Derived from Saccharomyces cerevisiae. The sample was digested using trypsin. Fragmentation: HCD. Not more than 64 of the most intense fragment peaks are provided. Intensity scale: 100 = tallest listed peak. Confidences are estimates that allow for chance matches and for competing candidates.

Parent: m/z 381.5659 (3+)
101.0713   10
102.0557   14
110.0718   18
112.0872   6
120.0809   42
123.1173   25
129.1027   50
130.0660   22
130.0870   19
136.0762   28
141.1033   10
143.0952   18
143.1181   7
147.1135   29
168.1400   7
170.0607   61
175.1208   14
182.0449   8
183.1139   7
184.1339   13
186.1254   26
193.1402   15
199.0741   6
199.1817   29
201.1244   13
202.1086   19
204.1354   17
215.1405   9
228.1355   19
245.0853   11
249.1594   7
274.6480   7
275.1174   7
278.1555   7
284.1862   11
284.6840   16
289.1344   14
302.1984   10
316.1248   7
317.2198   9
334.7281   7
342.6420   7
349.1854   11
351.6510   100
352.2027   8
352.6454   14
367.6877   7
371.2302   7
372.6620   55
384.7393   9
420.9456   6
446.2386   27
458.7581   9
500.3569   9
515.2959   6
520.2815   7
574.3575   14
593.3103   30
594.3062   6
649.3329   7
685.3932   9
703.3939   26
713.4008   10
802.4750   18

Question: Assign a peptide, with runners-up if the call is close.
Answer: LLNVEKEIGK
Conf.: secure

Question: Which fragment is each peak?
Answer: 129.1027 y1-H2O; 199.1817 a2; 147.1135 y1; 703.3939 y6; 186.1254 y2-H2O; 130.0870 y1-NH3; 802.4750 y7; 204.1354 y2; 102.0557 imm E; 574.3575 y5; 458.7581 y8++; 317.2198 y3; 685.3932 y6-H2O; 352.2027 y6++; 515.2959 y9++

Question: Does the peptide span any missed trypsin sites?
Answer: It contains 1, located after K6.

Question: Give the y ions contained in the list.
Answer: y1, y2, y3, y5, y6, y7, y8 and y9.

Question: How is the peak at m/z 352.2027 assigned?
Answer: m/z 352.2027 = y6++; the last 6 residues (EKEIGK), charge 2+.